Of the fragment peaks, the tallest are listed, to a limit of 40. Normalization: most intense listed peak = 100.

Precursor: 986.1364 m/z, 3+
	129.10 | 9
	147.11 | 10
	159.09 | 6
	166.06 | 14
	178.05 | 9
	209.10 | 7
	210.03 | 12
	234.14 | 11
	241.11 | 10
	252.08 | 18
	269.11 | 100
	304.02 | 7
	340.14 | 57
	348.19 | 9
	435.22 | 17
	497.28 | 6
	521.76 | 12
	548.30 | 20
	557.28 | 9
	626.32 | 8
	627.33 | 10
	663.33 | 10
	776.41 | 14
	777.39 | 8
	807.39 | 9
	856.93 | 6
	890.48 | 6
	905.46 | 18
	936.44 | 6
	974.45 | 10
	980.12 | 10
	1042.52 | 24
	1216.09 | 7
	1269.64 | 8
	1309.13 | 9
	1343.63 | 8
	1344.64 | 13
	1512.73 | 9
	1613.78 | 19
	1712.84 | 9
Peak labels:
mz,ion
147.11,y1
234.14,y2
348.19,y3
435.22,y4
548.30,y5
663.33,y6
776.41,y7
905.46,y8
1042.52,y9
521.76,y9++
1269.64,y11
1512.73,y13
1613.78,y14
807.39,y14++
1712.84,y15
856.93,y15++
1216.09,y22++
1309.13,y23++
1344.64,y24++
269.11,b2
340.14,b3
1343.63,b12
129.10,y1-H2O
626.32,y11-H2O++
241.11,a2
980.12,parent-H2O+++
209.10,int. HA
159.09,imm(W)
Sequences that fit:
1. MHAWNSICSTLVTNENLHELDLSNSK (confidence 99%)
Chemical formula: C125H198N36O43S2 | Precursor mass error: +0.6 ppm | Matched intensity: 80% | Bond coverage: 16 of 25 | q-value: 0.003 | Source protein: NACHT, LRR and PYD domains-containing protein 13 (NLRP13, Q86W25) | Position in protein: 712-737 | Protein's organism: Homo sapiens | Observed mass: 2955.387 Da | Stretches of unproven order: M1-H2, N5-L11, N14-E15, N16-L17

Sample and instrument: Sample source (organism): Homo sapiens. Sample conditions: material: oocyte (single cell); time: germinal vesicle stage; treatment: none (immature). The proteins underwent trypsin digestion. Fragmentation: HCD; instrument: Q Exactive HF.